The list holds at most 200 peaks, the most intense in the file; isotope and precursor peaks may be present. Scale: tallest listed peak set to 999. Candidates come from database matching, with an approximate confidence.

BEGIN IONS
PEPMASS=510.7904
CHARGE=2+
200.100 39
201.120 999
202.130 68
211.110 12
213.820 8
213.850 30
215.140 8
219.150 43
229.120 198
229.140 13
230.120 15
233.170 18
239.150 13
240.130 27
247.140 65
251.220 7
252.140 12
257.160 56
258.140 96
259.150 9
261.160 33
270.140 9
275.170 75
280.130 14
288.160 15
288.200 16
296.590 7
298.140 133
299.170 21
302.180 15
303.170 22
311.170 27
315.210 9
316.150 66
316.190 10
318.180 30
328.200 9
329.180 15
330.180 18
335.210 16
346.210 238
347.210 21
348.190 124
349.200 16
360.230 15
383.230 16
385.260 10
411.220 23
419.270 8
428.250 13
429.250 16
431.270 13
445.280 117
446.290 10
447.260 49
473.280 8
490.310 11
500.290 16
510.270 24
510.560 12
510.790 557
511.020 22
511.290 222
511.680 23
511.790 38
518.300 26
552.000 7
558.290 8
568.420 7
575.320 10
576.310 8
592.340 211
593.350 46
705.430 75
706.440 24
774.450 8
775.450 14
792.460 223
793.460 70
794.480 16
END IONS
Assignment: DLSLFVAQK (prob. 99%)
Mods: none
Theoretical neutral mass: 1019.5651 Da
Mass error: +1.1 ppm
Share of listed intensity explained: 82%
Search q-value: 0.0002
Protein: Mitochondrial import receptor subunit TOM22 homolog (Tomm22, Q75Q41)
Species: Rattus norvegicus
Specificity: one end was not made by the enzyme
Residues the ladder does not order: D1-L2, Q8-K9
What each peak is: 275.170 (y2) | 346.210 (y3) | 445.280 (y4) | 592.340 (y5) | 705.430 (y6) | 792.460 (y7) | 229.120 (b2) | 316.150 (b3) | 576.310 (b5) | 257.160 (y2-H2O) | 258.140 (y2-NH3) | 328.200 (y3-H2O) | 329.180 (y3-NH3) | 428.250 (y4-NH3) | 575.320 (y5-NH3) | 774.450 (y7-H2O) | 775.450 (y7-NH3) | 211.110 (b2-H2O) | 298.140 (b3-H2O) | 411.220 (b4-H2O) | 558.290 (b5-H2O) | 201.120 (a2) | 288.160 (a3) | 510.790 (precursor^2) | 261.160 (internal LF) | 299.170 (internal VAQ) | 318.180 (internal FVA) | 330.180 (internal SLF-H2O) | 348.190 (internal SLF) | 360.230 (internal LFV) | 447.260 (internal SLFV) | 347.210 (y3 M+1) | 511.290 (precursor^2 M+1) | 511.790 (precursor^2 M+2) | 793.460 (y7 M+1)

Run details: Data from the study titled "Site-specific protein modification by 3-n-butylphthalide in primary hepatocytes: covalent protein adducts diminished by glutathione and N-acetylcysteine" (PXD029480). Sample species: Rattus norvegicus. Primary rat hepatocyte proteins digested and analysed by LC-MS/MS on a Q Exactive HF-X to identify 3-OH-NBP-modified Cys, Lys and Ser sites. Peptides were generated by digestion with trypsin. MS instrument: Q Exactive HF-X.